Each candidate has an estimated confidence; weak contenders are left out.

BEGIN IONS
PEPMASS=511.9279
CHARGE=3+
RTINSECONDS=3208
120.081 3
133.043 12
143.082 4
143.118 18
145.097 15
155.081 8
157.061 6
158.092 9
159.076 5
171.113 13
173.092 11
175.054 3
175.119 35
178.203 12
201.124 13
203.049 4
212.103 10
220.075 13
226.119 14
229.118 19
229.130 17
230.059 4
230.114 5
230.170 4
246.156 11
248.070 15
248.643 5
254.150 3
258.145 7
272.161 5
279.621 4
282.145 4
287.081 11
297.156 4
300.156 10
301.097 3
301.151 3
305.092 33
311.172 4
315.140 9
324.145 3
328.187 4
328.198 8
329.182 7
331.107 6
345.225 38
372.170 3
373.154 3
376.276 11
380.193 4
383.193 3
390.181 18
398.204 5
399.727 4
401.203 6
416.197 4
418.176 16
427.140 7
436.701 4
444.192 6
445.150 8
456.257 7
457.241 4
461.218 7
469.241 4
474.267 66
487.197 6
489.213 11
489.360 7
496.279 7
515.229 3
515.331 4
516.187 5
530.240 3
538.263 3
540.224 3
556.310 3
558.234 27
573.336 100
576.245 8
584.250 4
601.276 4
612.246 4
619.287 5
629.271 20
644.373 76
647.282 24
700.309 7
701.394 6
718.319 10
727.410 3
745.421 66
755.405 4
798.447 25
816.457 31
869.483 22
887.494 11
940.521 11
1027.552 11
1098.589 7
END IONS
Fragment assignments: y1 +R 175.119, y2 +A 246.156, y3 +V 345.225, y4 +E 474.267, y5 +V 573.336, y6 +A 644.373, y7 +T 745.421, y8 +A 816.457, y9 +A 887.494, b2 +C[Carbamidomethyl]S 248.070, b3 +G 305.092, b4 +I 418.176, b5 +A 489.213, b6 +S 576.245, b7 +A 647.282, b8 +A 718.319, y1-NH3 158.092, y2-NH3 229.130, y3-NH3 328.198, y4-H2O 456.257, y4-NH3 457.241, y5-NH3 556.310, y7-H2O 727.410, y8-H2O 798.447, y8-H2O^2 399.727, y9-H2O 869.483, y10-H2O 940.521, y11-H2O 1027.552, y12-H2O 1098.589, b2-H2O 230.059, b3-H2O 287.081, b6-H2O 558.234, b7-H2O 629.271, b8-H2O 700.309, a1 133.043, a2 220.075, a4 390.181, a5 461.218, a7 619.287, int(AA) 143.082, int(GI-CO) 143.118, int(AT-CO) 145.097, int(AT-H2O) 155.081, int(AS) 159.076, int(GI) 171.113, int(AT) 173.092, int(VE-CO) 201.124, int(ASA-H2O) 212.103, int(VE) 229.118, int(ASA) 230.114, int(IAS-H2O) 254.150, int(SGI) 258.145, int(IAS) 272.161, int(AVE-H2O) 282.145, int(AVE) 300.156, int(ASAA) 301.151, int(VEV) 328.187, int(SGIA) 329.182, int(TAVE) 401.203
Top candidate: C[Carbamidomethyl]SGIASAAATAVEVAR
Match probability: 99%
Competing matches: none close
Mods: carbamidomethylation on C1 | Calculated monoisotopic mass: 1532.7617 Da | Error: +0.1 ppm | Backbone bonds with an ion: 14 of 15 | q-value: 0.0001 | From protein: Nicotinate-nucleotide pyrophosphorylase [carboxylating] (Qprt, Q91X91) | Residues: 111-126 | Species: Mus musculus | Observed mass: 1532.762 Da | Residues the ladder does not order: C1-S2

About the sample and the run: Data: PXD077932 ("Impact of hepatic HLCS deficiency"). Sample from Mus musculus. Experimental condition: run type: fraction series; material: liver; genotype: Hlcs floxed; time: 24 h fasted; tmt mix: eGFP-injected control and iCre-injected Hlcs liver knockout; fraction: 6. The peptides come from proteins digested with trypsin. Recorded with HCD fragmentation (instrument: Orbitrap Fusion Lumos).